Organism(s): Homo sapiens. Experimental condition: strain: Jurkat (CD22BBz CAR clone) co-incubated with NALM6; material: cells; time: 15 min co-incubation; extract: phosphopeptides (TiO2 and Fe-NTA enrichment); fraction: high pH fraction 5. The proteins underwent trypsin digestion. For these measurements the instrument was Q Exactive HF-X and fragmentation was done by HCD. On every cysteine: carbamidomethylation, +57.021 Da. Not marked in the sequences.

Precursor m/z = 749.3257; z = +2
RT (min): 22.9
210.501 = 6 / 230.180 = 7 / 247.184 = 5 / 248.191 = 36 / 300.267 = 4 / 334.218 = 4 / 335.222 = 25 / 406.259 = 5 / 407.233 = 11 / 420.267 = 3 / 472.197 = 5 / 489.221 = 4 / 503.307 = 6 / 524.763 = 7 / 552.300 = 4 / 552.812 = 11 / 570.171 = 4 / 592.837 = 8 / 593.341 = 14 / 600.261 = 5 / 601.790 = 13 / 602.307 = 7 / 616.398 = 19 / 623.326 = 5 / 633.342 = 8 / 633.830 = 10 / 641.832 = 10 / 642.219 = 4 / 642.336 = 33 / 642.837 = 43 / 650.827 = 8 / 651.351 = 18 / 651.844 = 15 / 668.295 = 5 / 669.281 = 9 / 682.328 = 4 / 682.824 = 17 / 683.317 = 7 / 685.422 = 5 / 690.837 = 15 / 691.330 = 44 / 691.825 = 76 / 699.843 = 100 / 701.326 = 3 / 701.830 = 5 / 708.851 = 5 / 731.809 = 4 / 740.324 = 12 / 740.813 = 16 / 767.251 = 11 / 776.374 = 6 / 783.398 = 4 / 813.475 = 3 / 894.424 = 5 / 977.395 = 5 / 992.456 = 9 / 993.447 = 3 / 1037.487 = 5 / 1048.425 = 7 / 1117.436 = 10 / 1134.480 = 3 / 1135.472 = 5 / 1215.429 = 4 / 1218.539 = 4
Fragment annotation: 248.19: y2 | 335.22: y3 | 616.40: y6 | 740.81: prec-NH3++ | 601.79: y11++ | 740.32: prec-H2O++ | 552.81: y11-H3PO4++ | 524.76: y9++ | 230.18: y2-H2O | 406.26: y4 | 894.42: y8-NH3 | 685.42: y7-H3PO4 | 570.17: b5-NH3 | 783.40: y7 | 489.22: b5-H3PO4 | 813.48: y8-H3PO4
Proposed sequence: QS[+79.9663]PGHQS[+79.9663]PLASPK[+4.0251] 0.99
Mods: phosphorylation on S2, phosphorylation on S7 and a SILAC label on K13 | Chemical formula: C57H90[2H]4N18O25P2 | Calculated monoisotopic mass: 1496.6364 Da | Intensity explained: 22% | Protein: Zinc finger protein 687 (ZNF687, Q8N1G0) | Location: 265-277 | Organism: Homo sapiens